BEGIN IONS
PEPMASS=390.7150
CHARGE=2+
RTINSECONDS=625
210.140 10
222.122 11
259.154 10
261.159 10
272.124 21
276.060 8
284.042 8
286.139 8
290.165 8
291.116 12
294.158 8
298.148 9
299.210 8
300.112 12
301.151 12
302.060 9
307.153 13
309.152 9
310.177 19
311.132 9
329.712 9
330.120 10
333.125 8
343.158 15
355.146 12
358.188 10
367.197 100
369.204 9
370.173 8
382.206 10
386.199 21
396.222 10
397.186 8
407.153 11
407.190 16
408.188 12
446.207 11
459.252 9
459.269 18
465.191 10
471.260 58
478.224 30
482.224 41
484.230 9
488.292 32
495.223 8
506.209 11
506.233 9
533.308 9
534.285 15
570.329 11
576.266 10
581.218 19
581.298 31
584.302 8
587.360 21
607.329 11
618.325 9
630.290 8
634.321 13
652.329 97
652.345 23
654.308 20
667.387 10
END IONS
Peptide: KAVDGYK, very high, 99%
Modifications: none
Precursor error: -3.0 ppm
Share of listed intensity explained: 42%
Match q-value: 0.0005
Observed mass: 779.415 Da
Order taken from the database: none
Fragment assignments: 310.177 (y2+); 367.197 (y3+); 482.224 (y4+); 581.298 (y5+); 652.329 (y6+); 299.210 (b3+); 471.260 (b5+); 634.321 (b6+); 465.191 (y4-NH3+); 396.222 (b4-H2O+); 309.152 (b6-NH3++); 382.206 (parent-NH3++); 272.124 (internal VDG); 286.139 (internal AVD)

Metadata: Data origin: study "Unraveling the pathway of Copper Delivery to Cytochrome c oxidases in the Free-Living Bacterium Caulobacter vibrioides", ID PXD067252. The analysed material came from Caulobacter vibrioides NA1000. The sample: strain: NA1000; material: whole cells. enzyme=trypsin. Spectra from timsTOF Pro.